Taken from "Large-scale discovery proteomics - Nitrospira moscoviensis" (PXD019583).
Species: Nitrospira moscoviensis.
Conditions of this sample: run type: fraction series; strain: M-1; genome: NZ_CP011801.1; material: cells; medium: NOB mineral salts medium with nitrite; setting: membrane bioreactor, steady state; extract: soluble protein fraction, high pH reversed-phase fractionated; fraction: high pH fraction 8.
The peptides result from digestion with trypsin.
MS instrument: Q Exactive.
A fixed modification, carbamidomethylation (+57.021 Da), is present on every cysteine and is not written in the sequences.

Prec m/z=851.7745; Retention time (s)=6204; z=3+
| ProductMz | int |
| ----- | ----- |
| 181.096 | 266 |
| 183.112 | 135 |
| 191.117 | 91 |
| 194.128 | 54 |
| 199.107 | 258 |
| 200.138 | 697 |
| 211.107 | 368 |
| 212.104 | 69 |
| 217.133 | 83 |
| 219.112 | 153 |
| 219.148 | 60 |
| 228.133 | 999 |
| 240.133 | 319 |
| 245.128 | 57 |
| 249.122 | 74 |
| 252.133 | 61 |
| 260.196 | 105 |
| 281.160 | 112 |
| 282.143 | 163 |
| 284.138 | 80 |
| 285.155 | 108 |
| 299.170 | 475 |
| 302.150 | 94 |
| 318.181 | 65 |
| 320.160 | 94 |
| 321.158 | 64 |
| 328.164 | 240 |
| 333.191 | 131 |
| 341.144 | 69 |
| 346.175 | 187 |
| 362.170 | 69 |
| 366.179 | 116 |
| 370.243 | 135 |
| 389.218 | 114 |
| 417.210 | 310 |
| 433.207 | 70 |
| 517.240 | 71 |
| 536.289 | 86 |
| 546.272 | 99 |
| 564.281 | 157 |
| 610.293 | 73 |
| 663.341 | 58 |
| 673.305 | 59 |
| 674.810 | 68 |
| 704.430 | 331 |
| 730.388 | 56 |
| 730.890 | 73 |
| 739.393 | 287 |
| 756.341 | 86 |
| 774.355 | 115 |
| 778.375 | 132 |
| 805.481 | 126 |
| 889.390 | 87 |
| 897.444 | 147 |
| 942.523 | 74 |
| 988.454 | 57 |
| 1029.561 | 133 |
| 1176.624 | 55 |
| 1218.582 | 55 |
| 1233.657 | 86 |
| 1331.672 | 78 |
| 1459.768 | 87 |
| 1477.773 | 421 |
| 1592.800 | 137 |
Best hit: NLAPTFAFVDPFGFSHTPFSLIK [very high]
PTMs: none | Molecular formula: C125H177N27O31 | Precursor mass error: -3.4 ppm | Share of listed intensity explained: 73% | From protein: Three-Cys-motif partner protein TcmP (NITMOv2_3048, A0A0K2GFT0) | Residues: 131-153 | Taxon: Nitrospira moscoviensis | Measured neutral mass: 2552.302 Da
Annotation:
ion	m/z
int. PT-H2O	181.096
int. FA-CO	191.117
int. PT	199.107
a2	200.138
b2-NH3	211.107
int. PF-CO	217.133
int. FA	219.112
b2	228.133
int. PF	245.128
int. TF	249.122
y2	260.196
b3-H2O	281.160
b3-NH3	282.143
b3	299.170
int. PFG	302.150
int. AFV	318.181
int. TFA	320.160
int. PTF-H2O	328.164
int. PTF	346.175
int. FVD	362.170
int. FAF	366.179
int. APTF	417.210
int. AFVD	433.207
int. PTFAF	564.281
int. PFGFSH	673.305
y6	704.430
y13-H2O++	730.388
y13-H2O++ M+1	730.890
y13++	739.393
y7	805.481
y9	1029.561
y10	1176.624
y11	1233.657
y13-H2O	1459.768
y13	1477.773
y14	1592.800